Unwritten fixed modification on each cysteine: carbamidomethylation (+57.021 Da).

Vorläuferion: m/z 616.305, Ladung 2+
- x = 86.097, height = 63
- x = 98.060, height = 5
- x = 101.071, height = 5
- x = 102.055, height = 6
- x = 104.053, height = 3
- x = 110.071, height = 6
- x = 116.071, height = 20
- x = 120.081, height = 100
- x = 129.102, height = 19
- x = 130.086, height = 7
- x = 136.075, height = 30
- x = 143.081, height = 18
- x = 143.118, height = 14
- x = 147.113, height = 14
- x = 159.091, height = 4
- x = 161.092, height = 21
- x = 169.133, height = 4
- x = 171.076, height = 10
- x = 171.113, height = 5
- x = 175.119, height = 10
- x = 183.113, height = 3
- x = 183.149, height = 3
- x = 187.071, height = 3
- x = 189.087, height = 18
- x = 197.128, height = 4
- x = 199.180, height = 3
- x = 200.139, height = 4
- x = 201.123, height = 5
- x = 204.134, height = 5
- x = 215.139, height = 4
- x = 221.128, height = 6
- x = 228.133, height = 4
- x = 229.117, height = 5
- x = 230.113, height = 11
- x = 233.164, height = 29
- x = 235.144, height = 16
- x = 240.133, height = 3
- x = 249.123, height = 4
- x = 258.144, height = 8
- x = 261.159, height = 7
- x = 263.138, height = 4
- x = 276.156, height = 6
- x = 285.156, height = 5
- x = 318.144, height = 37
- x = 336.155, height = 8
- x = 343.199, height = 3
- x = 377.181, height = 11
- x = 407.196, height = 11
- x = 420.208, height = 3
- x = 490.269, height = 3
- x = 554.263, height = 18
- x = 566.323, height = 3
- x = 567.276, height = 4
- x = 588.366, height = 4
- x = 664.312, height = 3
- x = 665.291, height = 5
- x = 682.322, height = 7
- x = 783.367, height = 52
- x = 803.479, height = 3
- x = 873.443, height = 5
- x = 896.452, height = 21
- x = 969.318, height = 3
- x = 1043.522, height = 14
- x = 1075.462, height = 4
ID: STFITQFMEK, 99%
Mods: none | Chemical formula: C56H86N12O17S | Backbone bonds with an ion: 8 of 9 | Neutral mass: 1230.595 Da
Fragment matches:
- imm L/I, 86.097
- imm Q, 101.071
- imm E, 102.055
- imm M, 104.053
- imm F, 120.081
- y(1)-H2O, 129.102
- y(1)-NH3, 130.086
- y(1), 147.113
- a(2), 161.092
- b(2)-H2O, 171.076
- b(2), 189.087
- int. IT-H2O, 197.128
- int. IT, 215.139
- int. TF-CO, 221.128
- int. TQ, 230.113
- int. FI-CO, 233.164
- int. TF, 249.123
- y(2)-H2O, 258.144
- int. FI, 261.159
- y(2), 276.156
- b(3)-H2O, 318.144
- b(3), 336.155
- int. ITQ, 343.199
- int. TQF, 377.181
- y(3), 407.196
- int. FITQ, 490.269
- y(4), 554.263
- y(5)-H2O, 664.312
- y(5)-NH3, 665.291
- y(5), 682.322
- y(6), 783.367
- y(7), 896.452
- y(8), 1043.522

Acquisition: The origin of the sample is Moorella thermoacetica ATCC 39073. Sample details: strain: ATCC 39073; material: spores; treatment: sporulation at 55 °C; medium: meat liver agar; extract: total spore protein extract. Cleaved with trypsin. Which instrument and fragmentation? Exactive Plus and HCD.